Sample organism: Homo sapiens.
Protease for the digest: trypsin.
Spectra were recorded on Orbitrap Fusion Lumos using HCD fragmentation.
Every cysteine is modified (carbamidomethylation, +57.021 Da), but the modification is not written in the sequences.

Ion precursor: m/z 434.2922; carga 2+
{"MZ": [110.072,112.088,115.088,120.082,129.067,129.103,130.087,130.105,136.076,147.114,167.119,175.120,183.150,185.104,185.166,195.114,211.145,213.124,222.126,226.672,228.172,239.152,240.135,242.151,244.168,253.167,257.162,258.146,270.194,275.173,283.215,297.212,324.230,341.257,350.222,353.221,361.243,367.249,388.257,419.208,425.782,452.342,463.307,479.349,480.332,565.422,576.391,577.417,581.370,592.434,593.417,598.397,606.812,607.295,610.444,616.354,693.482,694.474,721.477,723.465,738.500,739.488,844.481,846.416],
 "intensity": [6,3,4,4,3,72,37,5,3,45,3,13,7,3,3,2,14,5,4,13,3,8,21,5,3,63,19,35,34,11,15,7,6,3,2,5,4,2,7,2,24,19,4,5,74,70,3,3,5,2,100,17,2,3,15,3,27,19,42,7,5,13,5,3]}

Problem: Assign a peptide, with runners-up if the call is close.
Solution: LRPLLQK
P(correct): 99%

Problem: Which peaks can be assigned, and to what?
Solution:
m/z 593.42: b(5)
m/z 480.33: b(4)
m/z 129.10: y(1)-18
m/z 565.42: a(5)
m/z 253.17: b(2)-17
m/z 147.11: y(1)
m/z 721.48: b(6)
m/z 130.09: y(1)-17
m/z 258.15: y(2)-17
m/z 270.19: b(2)
m/z 693.48: a(6)
m/z 425.78: precursor-17^2
m/z 257.16: y(2)-18
m/z 598.40: y(5)
m/z 211.15: internal PL
m/z 275.17: y(2)
m/z 297.21: b(5)^2
m/z 388.26: y(3)
m/z 183.15: internal PL-28
m/z 324.23: internal PLL
m/z 581.37: y(5)-17
m/z 242.15: internal LQ
m/z 130.11: y(1)-18 M+1
m/z 463.31: b(4)-17
m/z 361.24: b(6)^2
m/z 576.39: b(5)-17
m/z 112.09: Imm-R-17
m/z 350.22: b(3)-17
m/z 367.25: b(3)

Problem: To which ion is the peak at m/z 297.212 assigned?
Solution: The ion at m/z 297.212 is b(5)^2, corresponding to the first 5 residues (LRPLL), charge 2+.

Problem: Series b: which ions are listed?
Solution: b2, b3, b4, b5 and b6.